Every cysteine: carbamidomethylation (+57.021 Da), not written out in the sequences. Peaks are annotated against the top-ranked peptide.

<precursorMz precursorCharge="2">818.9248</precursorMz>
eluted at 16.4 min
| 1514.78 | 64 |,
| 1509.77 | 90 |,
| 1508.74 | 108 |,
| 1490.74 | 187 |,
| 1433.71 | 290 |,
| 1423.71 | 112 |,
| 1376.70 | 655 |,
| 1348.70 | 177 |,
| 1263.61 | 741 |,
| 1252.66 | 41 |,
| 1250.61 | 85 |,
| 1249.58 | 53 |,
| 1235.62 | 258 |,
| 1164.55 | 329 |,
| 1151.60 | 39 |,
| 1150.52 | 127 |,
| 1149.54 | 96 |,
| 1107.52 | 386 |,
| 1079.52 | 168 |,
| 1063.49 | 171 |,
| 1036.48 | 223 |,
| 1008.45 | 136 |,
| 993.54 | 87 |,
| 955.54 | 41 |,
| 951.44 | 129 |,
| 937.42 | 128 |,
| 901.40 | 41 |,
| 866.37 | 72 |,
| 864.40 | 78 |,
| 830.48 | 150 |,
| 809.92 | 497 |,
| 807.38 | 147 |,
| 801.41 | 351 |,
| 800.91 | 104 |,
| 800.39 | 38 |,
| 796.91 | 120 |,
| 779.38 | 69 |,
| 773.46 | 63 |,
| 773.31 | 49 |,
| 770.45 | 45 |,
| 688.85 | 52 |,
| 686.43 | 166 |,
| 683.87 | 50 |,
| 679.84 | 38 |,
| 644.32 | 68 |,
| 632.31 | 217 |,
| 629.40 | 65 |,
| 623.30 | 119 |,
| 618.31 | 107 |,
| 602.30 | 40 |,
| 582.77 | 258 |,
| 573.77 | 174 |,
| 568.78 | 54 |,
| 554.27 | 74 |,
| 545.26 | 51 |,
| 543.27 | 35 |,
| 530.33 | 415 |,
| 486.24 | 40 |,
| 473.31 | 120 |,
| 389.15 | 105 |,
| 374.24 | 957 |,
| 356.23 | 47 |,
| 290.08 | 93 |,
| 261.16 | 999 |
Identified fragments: y3 at 261.16, y4 at 374.24, b15 at 1263.61, b16 at 1376.70, precursor-H2O++ at 809.92, y6 at 530.33, b13 at 1107.52, b14 at 1164.55, b17 at 1433.71, b14++ at 582.77, y14-NH3 at 1235.62, b15++ at 632.31, b18 at 1490.74, y16-H2O at 1348.70, b14-H2O++ at 573.77, a13 at 1079.52, y8 at 686.43, y10 at 830.48, b9 at 807.38, b12 at 1008.45, b11 at 951.44, y5 at 473.31, b15-H2O++ at 623.30, y17 at 1423.71, y14-NH3++ at 618.31, y11 at 993.54, b10 at 864.40, b13++ at 554.27, a9 at 779.38, b8 at 644.32, y7 at 629.40, y9 at 773.46, b16++ at 688.85, b13-H2O++ at 545.26, y4-H2O at 356.23, y14 at 1252.66, b6 at 486.24, y13 at 1151.60, b16-H2O++ at 679.84, b7 at 543.27
Top hit: GRGGGTGTYGSGVGVLGGK, probability 0.99
Chemical formula: C68H113N23O24
Theoretical neutral mass: 1635.8329 Da
Precursor error: +1.3 ppm
Matched intensity: 79%
Protein's organism: Myxococcus xanthus

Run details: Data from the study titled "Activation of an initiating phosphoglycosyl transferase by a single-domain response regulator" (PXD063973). Material from Myxococcus xanthus DK 1622 was analysed. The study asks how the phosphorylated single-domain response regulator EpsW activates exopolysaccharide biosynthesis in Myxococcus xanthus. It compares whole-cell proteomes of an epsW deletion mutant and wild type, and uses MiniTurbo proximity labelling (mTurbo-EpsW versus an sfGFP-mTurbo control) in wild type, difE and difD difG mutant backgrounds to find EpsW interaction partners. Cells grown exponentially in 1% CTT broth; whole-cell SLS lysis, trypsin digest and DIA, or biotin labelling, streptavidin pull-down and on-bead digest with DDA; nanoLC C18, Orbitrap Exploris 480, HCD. Sample details: strain: DK1622 background; material: cells. Proteins were digested with trypsin. Measured on Orbitrap Exploris 480 (HCD).